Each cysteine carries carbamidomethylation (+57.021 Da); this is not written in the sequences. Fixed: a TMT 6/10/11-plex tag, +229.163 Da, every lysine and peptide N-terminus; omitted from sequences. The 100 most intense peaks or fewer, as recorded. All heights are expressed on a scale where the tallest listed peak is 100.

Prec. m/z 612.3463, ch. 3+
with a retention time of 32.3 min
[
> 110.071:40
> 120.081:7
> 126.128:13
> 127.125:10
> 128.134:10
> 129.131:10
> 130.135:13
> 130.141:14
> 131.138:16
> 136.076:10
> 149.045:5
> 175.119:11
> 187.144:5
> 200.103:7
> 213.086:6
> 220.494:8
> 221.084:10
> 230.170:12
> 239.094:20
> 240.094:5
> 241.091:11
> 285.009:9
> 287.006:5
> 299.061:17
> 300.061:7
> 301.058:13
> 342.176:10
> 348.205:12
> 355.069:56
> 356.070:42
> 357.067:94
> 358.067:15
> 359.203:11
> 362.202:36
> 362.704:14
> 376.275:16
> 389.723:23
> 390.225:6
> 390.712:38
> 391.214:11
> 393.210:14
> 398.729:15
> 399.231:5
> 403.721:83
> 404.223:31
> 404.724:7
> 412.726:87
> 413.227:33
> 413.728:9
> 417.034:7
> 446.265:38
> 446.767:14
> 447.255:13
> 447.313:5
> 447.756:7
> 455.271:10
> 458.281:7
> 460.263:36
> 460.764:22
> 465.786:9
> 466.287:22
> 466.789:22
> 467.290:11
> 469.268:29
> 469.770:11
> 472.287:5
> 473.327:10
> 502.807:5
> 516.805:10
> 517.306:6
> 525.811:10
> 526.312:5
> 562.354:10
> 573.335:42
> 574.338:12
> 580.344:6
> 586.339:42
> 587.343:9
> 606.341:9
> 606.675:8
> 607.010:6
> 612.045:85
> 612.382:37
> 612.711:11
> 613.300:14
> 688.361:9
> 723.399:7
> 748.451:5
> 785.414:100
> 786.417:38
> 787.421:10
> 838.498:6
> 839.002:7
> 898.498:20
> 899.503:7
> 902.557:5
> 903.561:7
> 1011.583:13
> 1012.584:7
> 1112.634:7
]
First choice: EVQHTLLPDTLPSR
Est. probability: 99%
Other candidates: nothing close
Modifications: only the fixed ones; Mass error: +1.0 ppm; Matched intensity: 54%; Cleavages seen: 11 of 13; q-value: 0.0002; From protein: HAMP domain-containing protein (DQK91_03155, A0A6P1ZKQ8); Protein positions: 477-490; Protein's organism: Oceanidesulfovibrio marinus
Peak assignments:
* 175.119 = y1
* 359.203 = y3
* 472.287 = y4
* 573.335 = y5
* 688.361 = y6
* 785.414 = y7
* 393.210 = y7 2+
* 898.498 = y8
* 1011.583 = y9
* 1112.634 = y10
* 458.281 = b2
* 586.339 = b3
* 723.399 = b4
* 362.202 = b4 2+
* 412.726 = b5 2+
* 469.268 = b6 2+
* 525.811 = b7 2+
* 342.176 = y3-NH3
* 403.721 = b5-H2O 2+
* 460.263 = b6-H2O 2+
* 516.805 = b7-H2O 2+
* 606.341 = p-H2O 3+
* 213.086 = internal PD
* 110.071 = H immonium
* 230.170 = whole tag
* 126.128 = reporter ion
* 127.125 = reporter ion
* 128.134 = reporter ion
* 129.131 = reporter ion
* 130.135 = reporter ion
* 130.141 = reporter ion
* 131.138 = reporter ion
* 362.704 = b4 2+ 13C
* 404.223 = b5-H2O 2+ 13C
* 404.724 = b5-H2O 2+ 13C2
* 413.227 = b5 2+ 13C
* 413.728 = b5 2+ 13C2
* 460.764 = b6-H2O 2+ 13C
* 469.770 = b6 2+ 13C
* 517.306 = b7-H2O 2+ 13C
* 526.312 = b7 2+ 13C
* 574.338 = y5 13C
* 587.343 = b3 13C
* 606.675 = p-H2O 3+ 13C
* 607.010 = p-H2O 3+ 13C2
* 786.417 = y7 13C
* 787.421 = y7 13C2
* 899.503 = y8 13C
* 1012.584 = y9 13C

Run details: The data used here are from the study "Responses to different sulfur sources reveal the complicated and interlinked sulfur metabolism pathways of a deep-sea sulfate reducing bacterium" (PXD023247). The sample comes from Oceanidesulfovibrio marinus. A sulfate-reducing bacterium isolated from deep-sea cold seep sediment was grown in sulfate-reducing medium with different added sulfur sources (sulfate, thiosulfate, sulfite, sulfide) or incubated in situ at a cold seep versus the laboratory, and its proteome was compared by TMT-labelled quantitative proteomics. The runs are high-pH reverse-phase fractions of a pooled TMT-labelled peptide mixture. Sample details: run type: fraction series; strain: CS1; material: cells. Proteins were cut into peptides with trypsin. MS/MS on Q Exactive Plus, fragmentation by HCD.